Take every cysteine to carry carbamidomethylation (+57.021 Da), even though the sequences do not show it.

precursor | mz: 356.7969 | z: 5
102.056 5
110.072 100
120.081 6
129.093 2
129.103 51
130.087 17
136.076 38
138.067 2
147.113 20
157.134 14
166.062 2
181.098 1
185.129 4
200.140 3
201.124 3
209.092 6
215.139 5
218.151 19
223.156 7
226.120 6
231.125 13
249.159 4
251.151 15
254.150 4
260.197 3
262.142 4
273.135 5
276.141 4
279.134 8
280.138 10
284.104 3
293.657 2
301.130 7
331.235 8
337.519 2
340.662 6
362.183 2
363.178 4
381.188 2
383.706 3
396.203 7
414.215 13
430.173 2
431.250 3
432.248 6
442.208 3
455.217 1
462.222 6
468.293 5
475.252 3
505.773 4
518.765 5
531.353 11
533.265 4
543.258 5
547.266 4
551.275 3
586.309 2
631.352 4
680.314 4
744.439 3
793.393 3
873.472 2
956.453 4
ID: IDKHLYHELYHLAK, probability 0.99
Modifications: none
Chemical formula: C84H126N22O21
Intensity explained: 70%
Bond coverage: 9 of 13
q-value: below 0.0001
Protein: Ribosomal protein L19 (NCU05804, Q7S5N9)
Protein positions: 115-128
Species: Neurospora crassa
Neutral mass: 1778.948 Da
Order not shown by the fragments: I1-K3, H4-Y6
Ions assigned: 147.11 = y1, 218.15 = y2, 331.24 = y3, 468.29 = y4, 631.35 = y5, 744.44 = y6, 873.47 = y7, 505.77 = y8^2, 337.52 = y8^3, 475.25 = y11^3, 518.77 = b8^2, 129.10 = y1-H2O, 130.09 = y1-NH3, 200.14 = y2-H2O, 201.12 = a2, 157.13 = internal LA-CO, 185.13 = internal LA, 223.16 = internal HL-CO, 251.15 = internal HL, 273.14 = internal YH-CO, 301.13 = internal YH, 381.19 = internal DKH, 414.22 = internal HLY, 430.17 = internal YHE, 543.26 = internal LYHE, 551.28 = internal HLYH, 102.06 = immonium E, 110.07 = immonium H, 136.08 = immonium Y

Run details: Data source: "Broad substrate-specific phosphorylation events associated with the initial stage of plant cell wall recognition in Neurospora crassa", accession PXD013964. Sample organism: Neurospora crassa. Experimental condition: strain: FGSC 2489; genotype: wild type; medium: Vogel's salts, pre-grown on 2% sucrose; treatment: D-xylose; dose: 2 mM; time: 2 minute. Peptides were produced with trypsin as the protease. The instrument used was Q Exactive.